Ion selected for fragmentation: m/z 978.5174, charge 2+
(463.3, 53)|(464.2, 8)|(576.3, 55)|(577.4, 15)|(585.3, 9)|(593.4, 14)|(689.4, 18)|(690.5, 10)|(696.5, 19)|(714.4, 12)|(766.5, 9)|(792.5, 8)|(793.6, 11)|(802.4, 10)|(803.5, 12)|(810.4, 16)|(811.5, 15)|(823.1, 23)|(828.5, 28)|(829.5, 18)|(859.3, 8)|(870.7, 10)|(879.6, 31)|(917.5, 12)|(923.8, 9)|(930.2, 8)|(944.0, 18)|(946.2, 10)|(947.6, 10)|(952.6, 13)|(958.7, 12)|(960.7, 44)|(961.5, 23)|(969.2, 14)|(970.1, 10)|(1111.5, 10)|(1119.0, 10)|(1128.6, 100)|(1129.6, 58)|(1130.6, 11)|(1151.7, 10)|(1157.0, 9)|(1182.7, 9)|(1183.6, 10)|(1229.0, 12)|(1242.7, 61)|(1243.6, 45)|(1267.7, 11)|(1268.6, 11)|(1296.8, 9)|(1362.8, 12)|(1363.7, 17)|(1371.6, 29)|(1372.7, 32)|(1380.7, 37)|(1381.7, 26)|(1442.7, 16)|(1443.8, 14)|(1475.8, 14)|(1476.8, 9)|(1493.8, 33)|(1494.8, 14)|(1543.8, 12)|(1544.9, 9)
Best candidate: VVLTTAENPNDLIISDNK (confidence 0.99)
Precursor error: -0.5 ppm
Observed mass: 1955.020 Da
Labelled peaks: 463.3 = y4, 576.3 = y5, 689.4 = y6, 802.4 = y7, 917.5 = y8, 1128.6 = y10, 1242.7 = y11, 1371.6 = y12, 1442.7 = y13, 1543.8 = y14, 823.1 = y15(2+), 879.6 = y16(2+), 585.3 = b6, 714.4 = b7, 828.5 = b8, 1267.7 = b12, 1380.7 = b13, 1493.8 = b14, 1111.5 = y10-NH3, 696.5 = b7-H2O, 810.4 = b8-H2O, 1362.8 = b13-H2O, 1363.7 = b13-NH3, 1475.8 = b14-H2O, 464.2 = y4 isotope, 577.4 = y5 isotope, 690.5 = y6 isotope, 829.5 = b8 isotope, 1129.6 = y10 isotope, 1243.6 = y11 isotope, 1268.6 = b12 isotope, 1381.7 = b13 isotope, 1443.8 = y13 isotope, 1494.8 = b14 isotope, 1544.9 = y14 isotope

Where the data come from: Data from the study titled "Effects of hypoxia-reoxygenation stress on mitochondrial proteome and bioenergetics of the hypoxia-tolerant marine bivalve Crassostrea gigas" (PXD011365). Sampled organism(s): Magallana gigas. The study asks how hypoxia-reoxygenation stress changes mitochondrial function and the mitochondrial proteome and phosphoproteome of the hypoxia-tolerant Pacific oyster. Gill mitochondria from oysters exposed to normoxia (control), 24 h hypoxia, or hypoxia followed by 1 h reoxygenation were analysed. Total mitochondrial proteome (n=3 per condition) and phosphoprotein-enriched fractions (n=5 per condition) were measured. The proteins were cleaved with trypsin. Fragment m/z values are accurate only to about 0.5.